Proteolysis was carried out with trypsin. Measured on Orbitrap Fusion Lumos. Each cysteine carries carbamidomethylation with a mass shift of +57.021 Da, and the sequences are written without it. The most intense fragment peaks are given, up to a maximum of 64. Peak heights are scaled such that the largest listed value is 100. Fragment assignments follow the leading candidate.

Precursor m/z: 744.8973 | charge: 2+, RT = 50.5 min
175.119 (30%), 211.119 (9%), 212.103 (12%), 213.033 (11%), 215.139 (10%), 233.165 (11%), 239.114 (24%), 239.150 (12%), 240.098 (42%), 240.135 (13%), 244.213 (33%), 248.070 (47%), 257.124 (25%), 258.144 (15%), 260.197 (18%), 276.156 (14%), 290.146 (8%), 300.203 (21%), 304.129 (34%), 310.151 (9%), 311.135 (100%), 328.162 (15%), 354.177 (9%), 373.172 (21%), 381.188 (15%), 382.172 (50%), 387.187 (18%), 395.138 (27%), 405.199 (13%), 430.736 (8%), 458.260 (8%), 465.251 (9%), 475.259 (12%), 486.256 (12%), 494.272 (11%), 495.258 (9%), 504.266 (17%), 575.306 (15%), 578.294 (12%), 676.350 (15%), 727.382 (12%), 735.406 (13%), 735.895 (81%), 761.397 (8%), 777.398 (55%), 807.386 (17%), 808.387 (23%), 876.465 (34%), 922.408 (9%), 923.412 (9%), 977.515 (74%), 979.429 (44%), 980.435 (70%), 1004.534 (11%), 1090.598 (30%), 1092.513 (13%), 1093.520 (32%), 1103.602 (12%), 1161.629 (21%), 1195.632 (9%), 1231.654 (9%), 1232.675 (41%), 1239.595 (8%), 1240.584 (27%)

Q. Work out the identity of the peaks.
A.
276.16 y2 +EK
405.20 y3 +E
504.27 y4 +V
575.31 y5 +A
676.35 y6 +T
777.40 y7 +T
876.47 y8 +V
977.52 y9 +T
1090.60 y10 +L
1161.63 y11 +A
1232.68 y12 +A
257.12 b2 +QQ
328.16 b3 +A
258.14 y2-H2O
387.19 y3-H2O
486.26 y4-H2O
239.11 b2-H2O
240.10 b2-NH3
310.15 b3-H2O
311.14 b3-NH3
381.19 b4-H2O
382.17 b4-NH3
494.27 b5-H2O
495.26 b5-NH3
1195.63 b12-H2O
735.90 precursor-H2O²⁺
215.14 LT internal

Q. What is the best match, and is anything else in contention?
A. QQAALTVTTAVEEK
Est. probability: 99%

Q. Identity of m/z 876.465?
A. The annotation at m/z 876.465 is y8, which stands for the last 8 residues (VTTAVEEK), charge 1+.

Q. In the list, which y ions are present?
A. y2, y3, y4, y5, y6, y7, y8, y9, y10, y11 and y12.

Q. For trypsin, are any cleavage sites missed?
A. No.